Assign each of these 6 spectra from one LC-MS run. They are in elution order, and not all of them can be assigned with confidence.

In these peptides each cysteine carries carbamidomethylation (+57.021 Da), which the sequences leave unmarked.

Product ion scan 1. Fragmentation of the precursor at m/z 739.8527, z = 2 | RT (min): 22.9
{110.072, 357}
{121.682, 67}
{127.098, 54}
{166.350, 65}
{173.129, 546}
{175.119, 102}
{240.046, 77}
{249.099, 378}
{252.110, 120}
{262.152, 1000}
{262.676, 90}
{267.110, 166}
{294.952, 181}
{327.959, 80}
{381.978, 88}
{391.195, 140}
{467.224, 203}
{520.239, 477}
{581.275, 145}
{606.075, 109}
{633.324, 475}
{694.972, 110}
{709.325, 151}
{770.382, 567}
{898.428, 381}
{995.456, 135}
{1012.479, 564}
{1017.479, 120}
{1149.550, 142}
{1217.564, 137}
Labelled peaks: y1 175.119 | y2 262.152 | y3 391.195 | y4 520.239 | y5 633.324 | y6 770.382 | y7 898.428 | y8 1012.479 | y9 1149.550 | b4 467.224 | b5 581.275 | b6 709.325 | b10 1217.564 | y8-NH3 995.456 | a2 173.129 | internal EH-H2O 249.099 | internal HN 252.110 | internal EH 267.110 | H immonium 110.072
Candidates:
1. SIEHNQHIEESR	99%
Error: -0.1 ppm | From protein: Protein Smaug homolog 1 (SAMD4A, Q9UPU9)

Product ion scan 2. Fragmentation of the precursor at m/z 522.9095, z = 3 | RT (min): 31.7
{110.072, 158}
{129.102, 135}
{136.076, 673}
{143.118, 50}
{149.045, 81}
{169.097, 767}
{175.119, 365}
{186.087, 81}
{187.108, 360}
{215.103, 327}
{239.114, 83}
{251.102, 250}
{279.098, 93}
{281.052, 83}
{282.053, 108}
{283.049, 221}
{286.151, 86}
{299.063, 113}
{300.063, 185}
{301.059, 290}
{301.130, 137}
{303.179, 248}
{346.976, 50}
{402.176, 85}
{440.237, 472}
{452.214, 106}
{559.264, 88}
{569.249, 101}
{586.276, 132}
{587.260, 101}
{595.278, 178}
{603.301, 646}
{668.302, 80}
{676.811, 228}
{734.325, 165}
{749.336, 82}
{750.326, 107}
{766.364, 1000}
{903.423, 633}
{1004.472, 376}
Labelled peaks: y1 175.119 | y2 303.179 | y3 440.237 | y4 603.301 | y5 766.364 | y6 903.423 | y6++ 452.214 | y7 1004.472 | y9++ 595.278 | y10++ 676.811 | y11++ 734.325 | b2 215.103 | y2-NH3 286.151 | y4-NH3 586.276 | y5-NH3 749.336 | y10-NH3++ 668.302 | a2 187.108 | internal GQ 186.087 | internal TH 239.114 | internal DY-CO 251.102 | internal DY 279.098 | internal HY 301.130 | internal THY 402.176 | H immonium 110.072 | Y immonium 136.076
Candidates:
1. VDYGQTHYYHQR	99%
Error: +3.5 ppm | From protein: Protein Smaug homolog 1 (SAMD4A, Q9UPU9)

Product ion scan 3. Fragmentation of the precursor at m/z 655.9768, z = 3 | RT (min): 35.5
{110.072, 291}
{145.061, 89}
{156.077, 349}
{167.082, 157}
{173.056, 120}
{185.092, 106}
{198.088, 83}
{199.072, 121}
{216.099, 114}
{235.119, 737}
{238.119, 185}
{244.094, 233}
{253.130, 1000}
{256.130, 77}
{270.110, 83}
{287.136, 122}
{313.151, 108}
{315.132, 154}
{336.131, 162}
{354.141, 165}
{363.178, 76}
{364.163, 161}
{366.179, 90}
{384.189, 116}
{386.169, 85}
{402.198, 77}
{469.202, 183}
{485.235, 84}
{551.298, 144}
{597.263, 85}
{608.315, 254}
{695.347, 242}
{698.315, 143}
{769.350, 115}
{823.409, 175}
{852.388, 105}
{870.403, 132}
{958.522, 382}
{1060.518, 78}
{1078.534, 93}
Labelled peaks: y1 156.077 | y2 253.130 | y5 551.298 | y6 608.315 | y7 695.347 | y9 823.409 | y12 1078.534 | b2 173.056 | b3 244.094 | b4 315.132 | b5 386.169 | y2-H2O 235.119 | y3-H2O 363.178 | y3-NH3 364.163 | y12-H2O 1060.518 | b6-H2O 469.202 | b8-H2O 597.263 | b9-H2O 698.315 | b10-H2O 769.350 | b11-H2O 870.403 | a2 145.061 | a3 216.099 | a4 287.136 | internal PS-H2O 167.082 | internal PS 185.092 | internal PSA-H2O 238.119 | internal PSA 256.130 | internal PSAG 313.151 | internal PSAGA 384.189 | H immonium 110.072
Candidates:
1. DGAAATGATATPSAGASGGLQPH	90%
Error: -5.2 ppm | From protein: Protein Smaug homolog 1 (SAMD4A, Q9UPU9)

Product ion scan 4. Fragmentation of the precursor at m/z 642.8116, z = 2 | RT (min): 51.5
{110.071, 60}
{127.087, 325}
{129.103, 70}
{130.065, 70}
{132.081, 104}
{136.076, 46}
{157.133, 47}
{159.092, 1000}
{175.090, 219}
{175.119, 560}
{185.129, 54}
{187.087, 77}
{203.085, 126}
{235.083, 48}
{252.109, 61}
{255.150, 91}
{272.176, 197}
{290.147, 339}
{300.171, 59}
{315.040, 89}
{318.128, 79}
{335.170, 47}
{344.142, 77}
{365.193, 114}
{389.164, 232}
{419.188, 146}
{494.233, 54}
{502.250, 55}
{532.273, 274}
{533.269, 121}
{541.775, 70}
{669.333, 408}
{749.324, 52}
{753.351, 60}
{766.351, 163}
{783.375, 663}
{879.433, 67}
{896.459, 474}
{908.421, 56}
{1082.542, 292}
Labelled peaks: y1 175.119 | y2 290.147 | y3 419.188 | y4 532.273 | y5 669.333 | y5++ 335.170 | y6 783.375 | y7 896.459 | y8 1082.542 | y8++ 541.775 | b2 203.085 | b3 389.164 | b4 502.250 | b6 753.351 | y6-NH3 766.351 | y7-NH3 879.433 | a2 175.090 | internal NH 252.109 | internal WL-CO 272.176 | internal WL 300.171 | internal MW 318.128 | internal LNH 365.193 | internal NHLE 494.233 | H immonium 110.071 | W immonium 159.092
Candidates:
1. AMWLNHLEDR	99%
Error: +0.4 ppm | From protein: Protein Smaug homolog 1 (SAMD4A, Q9UPU9)

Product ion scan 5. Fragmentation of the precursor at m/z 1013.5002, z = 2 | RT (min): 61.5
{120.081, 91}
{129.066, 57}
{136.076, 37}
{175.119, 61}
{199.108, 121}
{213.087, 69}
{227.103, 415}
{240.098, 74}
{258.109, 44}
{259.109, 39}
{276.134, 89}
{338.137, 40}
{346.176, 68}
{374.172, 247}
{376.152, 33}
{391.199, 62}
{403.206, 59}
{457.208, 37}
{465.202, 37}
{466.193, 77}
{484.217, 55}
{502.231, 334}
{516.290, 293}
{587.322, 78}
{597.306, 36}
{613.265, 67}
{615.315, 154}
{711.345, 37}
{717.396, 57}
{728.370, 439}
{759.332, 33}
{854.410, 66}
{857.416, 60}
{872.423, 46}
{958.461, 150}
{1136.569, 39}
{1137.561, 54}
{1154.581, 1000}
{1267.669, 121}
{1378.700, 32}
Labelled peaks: y1 175.119 | y3 403.206 | y4 516.290 | y6 728.370 | y7 857.416 | y8 958.461 | y10 1154.581 | y11 1267.669 | b2 258.109 | b6 759.332 | b7 872.423 | y6-NH3 711.345 | y10-H2O 1136.569 | y10-NH3 1137.561 | y12-NH3 1378.700 | b2-H2O 240.098 | b3-NH3 338.137 | b4-H2O 466.193 | b5-H2O 613.265 | b7-H2O 854.410 | internal PE-CO 199.108 | internal PD 213.087 | internal PE 227.103 | internal FQ 276.134 | internal PEF 374.172 | internal DINN 457.208 | internal QPEF 502.231 | internal PEFQL 615.315 | F immonium 120.081
Candidates:
1. Q(+0.98)QPEFQLPVTEPDINNR	55%
2. QQ(+0.98)PEFQLPVTEPDINNR	45%
The peaks do not settle the modification site.
From protein: Protein Smaug homolog 1 (SAMD4A, Q9UPU9)

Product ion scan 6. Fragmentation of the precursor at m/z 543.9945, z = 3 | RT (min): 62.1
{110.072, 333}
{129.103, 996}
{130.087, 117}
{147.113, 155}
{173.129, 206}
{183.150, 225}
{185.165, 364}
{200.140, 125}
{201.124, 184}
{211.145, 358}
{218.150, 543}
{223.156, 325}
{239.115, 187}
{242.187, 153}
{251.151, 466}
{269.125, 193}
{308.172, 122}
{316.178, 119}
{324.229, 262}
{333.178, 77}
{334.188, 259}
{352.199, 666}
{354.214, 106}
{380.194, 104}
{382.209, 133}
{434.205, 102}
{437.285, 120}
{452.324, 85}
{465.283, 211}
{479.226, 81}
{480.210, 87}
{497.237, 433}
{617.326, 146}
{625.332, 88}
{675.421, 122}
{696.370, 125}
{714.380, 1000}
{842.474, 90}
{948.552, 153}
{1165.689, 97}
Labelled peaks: y1 147.113 | y2 218.150 | y3 333.178 | y6 617.326 | y7 714.380 | y8 842.474 | y11 1165.689 | b3 352.199 | b4 465.283 | b6 675.421 | y1-H2O 129.103 | y1-NH3 130.087 | y2-H2O 200.140 | y2-NH3 201.124 | y7-H2O 696.370 | b3-H2O 334.188 | a4 437.285 | internal LP-CO 183.150 | internal LP 211.145 | internal HL-CO 223.156 | internal TH 239.115 | internal LK 242.187 | internal HL 251.151 | internal PGN 269.125 | internal LPL 324.229 | internal PGNL 382.209 | internal PLLK 452.324 | internal PGNLD 497.237 | H immonium 110.072
Candidates:
1. LTHLPLLKPGNLDAK	99%
Error: +0.2 ppm | From protein: Protein Smaug homolog 1 (SAMD4A, Q9UPU9)

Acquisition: The biological source of the sample is Homo sapiens. Fragmentation: HCD.